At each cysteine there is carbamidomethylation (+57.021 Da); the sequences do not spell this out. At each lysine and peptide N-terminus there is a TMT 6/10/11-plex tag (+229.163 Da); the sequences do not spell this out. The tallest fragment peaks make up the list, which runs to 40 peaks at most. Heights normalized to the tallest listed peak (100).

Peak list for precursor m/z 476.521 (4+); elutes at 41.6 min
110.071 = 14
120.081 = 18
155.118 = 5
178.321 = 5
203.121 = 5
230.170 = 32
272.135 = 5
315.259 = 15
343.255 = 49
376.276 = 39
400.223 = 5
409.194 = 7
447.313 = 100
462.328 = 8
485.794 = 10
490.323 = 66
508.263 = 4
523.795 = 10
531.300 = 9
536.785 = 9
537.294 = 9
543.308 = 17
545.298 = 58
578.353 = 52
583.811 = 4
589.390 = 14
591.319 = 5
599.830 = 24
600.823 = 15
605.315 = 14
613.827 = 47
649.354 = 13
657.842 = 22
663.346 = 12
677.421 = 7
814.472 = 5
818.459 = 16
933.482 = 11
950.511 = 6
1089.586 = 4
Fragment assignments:
376.276: y1 +K
447.313: y2 +A
578.353: y3 +M
677.421: y4 +V
814.472: y5 +H
485.794: y6^2+ +R
543.308: y7^2+ +D
600.823: y8^2+ +D
657.842: y9^2+ +N
343.255: b1 +I
490.323: b2 +F
589.390: b3 +V
818.459: b5 +ND
933.482: b6 +D
1089.586: b7 +R
545.298: b7^2+
613.827: b8^2+ +H
536.785: b7-17^2+
605.315: b8-17^2+
315.259: a1
462.328: a2
272.135: int DR
409.194: int DRH
508.263: int DRHV
110.071: immonium H
120.081: immonium F
230.170: cleaved tag
Best candidate: IFVNDDRHVMAK
Estimated confidence: 0.99
Could also be: -
PTMs: only the fixed ones
Molecular formula: C79[13C]8H141N21[15N]2O22S
Share of listed intensity explained: 85%
Bonds covered: 11 of 11
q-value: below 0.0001
Protein: Interleukin enhancer-binding factor 3 (ILF3, Q12906)
Position in protein: 6-17
Residues the ladder does not order: none

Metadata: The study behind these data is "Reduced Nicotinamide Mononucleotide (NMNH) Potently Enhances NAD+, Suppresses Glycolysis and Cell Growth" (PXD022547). Derived from Homo sapiens. Experimental condition: material: cultured cells. The protein sample was treated with trypsin for digestion. These are HCD spectra acquired on Orbitrap Fusion Lumos.